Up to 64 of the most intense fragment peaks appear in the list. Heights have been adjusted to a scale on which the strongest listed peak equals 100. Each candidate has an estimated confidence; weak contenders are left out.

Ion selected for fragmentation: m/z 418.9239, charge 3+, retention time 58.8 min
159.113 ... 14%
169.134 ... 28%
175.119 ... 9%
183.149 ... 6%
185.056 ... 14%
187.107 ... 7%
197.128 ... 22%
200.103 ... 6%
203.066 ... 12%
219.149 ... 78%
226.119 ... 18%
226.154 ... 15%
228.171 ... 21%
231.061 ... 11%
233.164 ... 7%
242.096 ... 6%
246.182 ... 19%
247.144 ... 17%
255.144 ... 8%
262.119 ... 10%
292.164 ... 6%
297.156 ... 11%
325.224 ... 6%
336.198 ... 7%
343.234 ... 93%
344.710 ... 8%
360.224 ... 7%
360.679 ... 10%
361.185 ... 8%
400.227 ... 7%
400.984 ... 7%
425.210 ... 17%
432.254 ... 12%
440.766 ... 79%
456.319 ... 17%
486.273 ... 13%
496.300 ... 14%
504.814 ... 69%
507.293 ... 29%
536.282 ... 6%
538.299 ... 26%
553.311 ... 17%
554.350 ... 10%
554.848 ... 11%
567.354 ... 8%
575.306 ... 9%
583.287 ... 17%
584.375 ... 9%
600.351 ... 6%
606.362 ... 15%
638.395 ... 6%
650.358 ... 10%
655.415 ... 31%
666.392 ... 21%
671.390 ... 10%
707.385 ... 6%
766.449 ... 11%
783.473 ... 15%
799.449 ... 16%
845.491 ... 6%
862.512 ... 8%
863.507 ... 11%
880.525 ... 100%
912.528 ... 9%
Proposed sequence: FVKPQAQIPVK, probability 0.99
Calculated mass: 1253.7496 Da | Explained intensity: 72% | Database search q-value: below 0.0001 | Species: Aquifex aeolicus | Neutral mass: 1253.750 Da | Residues the ladder does not order: V10-K11
Annotated peaks: 169.13 -> internal PV-CO, 197.13 -> internal PV, 200.10 -> internal QA, 219.15 -> a(2), 226.12 -> internal PQ, 226.15 -> internal KP, 228.17 -> y(2)-H2O, 246.18 -> y(2), 247.14 -> b(2), 292.16 -> b(5)-NH3++, 297.16 -> internal PQA, 325.22 -> y(3)-H2O, 336.20 -> b(6)++, 343.23 -> y(3), 400.23 -> b(7)++, 432.25 -> y(8)-NH3++, 440.77 -> y(8)++, 456.32 -> y(4), 496.30 -> y(9)-NH3++, 504.81 -> y(9)++, 538.30 -> internal PQAQI, 554.35 -> y(10)++, 554.85 -> y(10)++ isotope, 567.35 -> y(5)-NH3, 584.38 -> y(5), 600.35 -> b(5), 655.42 -> y(6), 671.39 -> b(6), 766.45 -> y(7)-NH3, 783.47 -> y(7), 799.45 -> b(7), 863.51 -> y(8)-NH3, 880.53 -> y(8), 912.53 -> b(8)

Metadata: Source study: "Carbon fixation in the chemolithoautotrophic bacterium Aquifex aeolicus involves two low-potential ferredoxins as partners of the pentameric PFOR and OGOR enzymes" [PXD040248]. Sample source (organism): Aquifex aeolicus. Experimental condition: strain: VF5; material: cells; medium: SME mineral medium with thiosulfate under H2/CO2; time: late exponential phase; extract: total protein extract (5% SDS), S-Trap digestion. Proteins were cut into peptides with trypsin. Setup: Q Exactive, HCD.